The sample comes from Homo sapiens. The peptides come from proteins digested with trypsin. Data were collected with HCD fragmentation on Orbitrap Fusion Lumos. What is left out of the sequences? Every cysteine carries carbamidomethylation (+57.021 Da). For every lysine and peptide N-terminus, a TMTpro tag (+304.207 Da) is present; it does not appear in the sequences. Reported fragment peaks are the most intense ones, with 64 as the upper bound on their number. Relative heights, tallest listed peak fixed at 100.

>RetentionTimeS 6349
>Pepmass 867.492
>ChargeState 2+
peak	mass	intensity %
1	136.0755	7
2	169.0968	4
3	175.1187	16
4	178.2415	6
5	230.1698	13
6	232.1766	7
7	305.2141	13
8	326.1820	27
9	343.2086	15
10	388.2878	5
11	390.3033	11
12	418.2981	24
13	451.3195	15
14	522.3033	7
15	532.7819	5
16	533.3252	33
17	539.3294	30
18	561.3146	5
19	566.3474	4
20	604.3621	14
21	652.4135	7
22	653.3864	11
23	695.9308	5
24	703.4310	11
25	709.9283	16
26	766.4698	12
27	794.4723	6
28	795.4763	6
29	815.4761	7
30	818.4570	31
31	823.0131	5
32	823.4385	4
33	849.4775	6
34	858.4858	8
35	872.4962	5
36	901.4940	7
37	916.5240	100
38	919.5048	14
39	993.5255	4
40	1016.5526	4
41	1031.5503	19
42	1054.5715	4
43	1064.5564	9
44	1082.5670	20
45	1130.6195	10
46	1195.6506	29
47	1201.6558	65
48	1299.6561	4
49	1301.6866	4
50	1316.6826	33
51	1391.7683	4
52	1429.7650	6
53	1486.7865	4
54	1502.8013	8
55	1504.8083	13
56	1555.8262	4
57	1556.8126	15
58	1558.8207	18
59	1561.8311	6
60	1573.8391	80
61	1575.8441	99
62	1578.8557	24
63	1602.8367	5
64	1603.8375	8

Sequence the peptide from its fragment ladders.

With a charge of 2+, the precursor at m/z 867.492 amounts to 1732.969 Da as a neutral molecule.

The y ladder begins at 19.018 (water plus a proton) and is read from the C-terminus:
y1 175.1187: +156.1009 = R
y3 343.2086: +168.0899 = a gap, perhaps A + P
y5 539.3294: +196.1208 = a gap, perhaps P + V
y6 652.4135: +113.0841 = L/I
y7 815.4761: +163.0626 = Y
y8 916.5240: +101.0479 = T
y9 1031.5503: +115.0263 = D
y10 1130.6195: +99.0692 = V
y11 1201.6558: +71.0363 = A
y12 1316.6826: +115.0268 = D
Interval from the last y ion to the full peptide (MH+): 417.29 = L/I with the terminal +304.21

Here is the b series, read from the N-terminus and starting from a proton (1.007):
b1 418.2981: +417.2908 = L/I with the terminal +304.21
b2 533.3252: +115.0271 = D
b3 604.3621: +71.0369 = A
b4 703.4310: +99.0689 = V
b5 818.4570: +115.0260 = D
b6 919.5048: +101.0478 = T
b7 1082.5670: +163.0622 = Y
b8 1195.6506: +113.0836 = L/I
b10 1391.7683: +196.1177 = a gap, perhaps P + V
Last b ion to whole peptide (MH+, less water): 324.20 = an unresolved gap

Partial sequence: LDAVDTYL[196.1177][168.0899]R. Any L could be I.

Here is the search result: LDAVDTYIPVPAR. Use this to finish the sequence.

196.1177 Da is PV, whose residues add up to 196.121.
168.0899 Da is PA, whose residues add up to 168.090.
The peptide's calculated mass is 1732.968 Da.

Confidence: 99%
Fragment annotation: 175.1187 y1 +R, 343.2086 y3 +PA, 539.3294 y5 +PV, 652.4135 y6 +I, 815.4761 y7 +Y, 916.5240 y8 +T, 1031.5503 y9 +D, 1130.6195 y10 +V, 1201.6558 y11 +A, 1316.6826 y12 +D, 418.2981 b1 +L, 533.3252 b2 +D, 604.3621 b3 +A, 703.4310 b4 +V, 818.4570 b5 +D, 919.5048 b6 +T, 1082.5670 b7 +Y, 1195.6506 b8 +I, 1391.7683 b10 +PV, 326.1820 y3-17, 522.3033 y5-17, 1299.6561 y12-17, 901.4940 b6-18, 1064.5564 b7-18, 390.3033 a1, 1054.5715 a7, 858.4858 parent-18^2, 169.0968 int. PA, 136.0755 immonium Y, 305.2141 intact tag